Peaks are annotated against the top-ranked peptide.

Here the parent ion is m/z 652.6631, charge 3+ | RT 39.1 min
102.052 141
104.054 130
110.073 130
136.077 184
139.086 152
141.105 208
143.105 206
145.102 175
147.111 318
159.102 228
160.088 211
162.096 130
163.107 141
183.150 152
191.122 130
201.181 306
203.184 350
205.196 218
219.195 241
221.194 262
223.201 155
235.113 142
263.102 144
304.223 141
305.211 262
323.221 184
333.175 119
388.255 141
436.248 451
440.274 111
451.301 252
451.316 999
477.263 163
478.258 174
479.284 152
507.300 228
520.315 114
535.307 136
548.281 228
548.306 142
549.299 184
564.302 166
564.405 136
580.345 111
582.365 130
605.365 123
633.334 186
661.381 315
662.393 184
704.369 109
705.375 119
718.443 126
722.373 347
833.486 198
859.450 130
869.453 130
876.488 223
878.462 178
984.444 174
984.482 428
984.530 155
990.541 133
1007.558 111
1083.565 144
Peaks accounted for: y1 +K(+304.21) 451.316, y2 +M 582.365, b1 +(+304.21)-M 436.248, b2 +A 507.300, b3 +G 564.302, b5 +SA 722.373, b6 +F 869.453, b7 +D 984.482, b4-H2O 633.334, b5-H2O 704.369, imm M 104.054, cleaved tag 305.211
Top hit: (+304.21)-MAGSAFDFENMK(+304.21)
Posterior probability: 0.99
Mods: an iTRAQ 8-plex tag on the N-terminus and an iTRAQ 8-plex tag on K12; Calculated mass: 1954.9742 Da; Precursor mass error: -3.5 ppm; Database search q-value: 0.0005; Source protein: Rab GDP dissociation inhibitor alpha (Gdi1, P50396); Protein positions: 424-435

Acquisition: Sampled organism(s): Mus musculus. Conditions of this sample: material: cultured fibroblast cells; time: 24 h treatment; medium: DMEM with 10% fetal bovine serum; mixed in run: normal NIH-3T3 and Ras-transformed NIH-3T3 cells treated with vehicle (DMSO), geldanamycin, PU-H71 or pochoxime A. Proteins were digested with trypsin. The mass spectrometer was TripleTOF 5600.